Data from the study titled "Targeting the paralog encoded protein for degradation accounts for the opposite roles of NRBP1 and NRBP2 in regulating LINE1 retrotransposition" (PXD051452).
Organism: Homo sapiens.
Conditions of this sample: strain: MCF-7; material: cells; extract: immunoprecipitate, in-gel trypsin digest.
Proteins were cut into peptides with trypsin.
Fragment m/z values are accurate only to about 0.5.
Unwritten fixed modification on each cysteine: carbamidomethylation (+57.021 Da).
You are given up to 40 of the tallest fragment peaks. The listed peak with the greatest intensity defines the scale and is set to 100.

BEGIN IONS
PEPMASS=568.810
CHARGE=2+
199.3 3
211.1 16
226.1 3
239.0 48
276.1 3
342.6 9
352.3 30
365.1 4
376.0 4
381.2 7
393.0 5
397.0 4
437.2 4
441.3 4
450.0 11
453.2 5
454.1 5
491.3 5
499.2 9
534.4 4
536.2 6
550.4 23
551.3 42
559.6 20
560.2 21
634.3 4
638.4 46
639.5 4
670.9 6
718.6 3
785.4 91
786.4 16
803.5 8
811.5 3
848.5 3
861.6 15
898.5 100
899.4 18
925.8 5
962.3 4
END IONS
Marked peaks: 551.3: y4 | 638.4: y5 +S | 785.4: y6 +F | 898.5: y7 +I | 450.0: y7^2+ | 239.0: b2 +[Delta:H(2)C(2)]-VL | 352.3: b3 +I | 499.2: b4 +F | 861.6: b7 +SQM[Oxidation] | 211.1: a2 | 559.6: p-H2O^2+ | 639.5: y5 iso1 | 786.4: y6 iso1 | 899.4: y7 iso1
Best hit: [Delta:H(2)C(2)]-VLIFSQM[Oxidation]TR
Confidence: 85%
Modifications: an acetaldehyde adduct on the N-terminus and oxidation on M7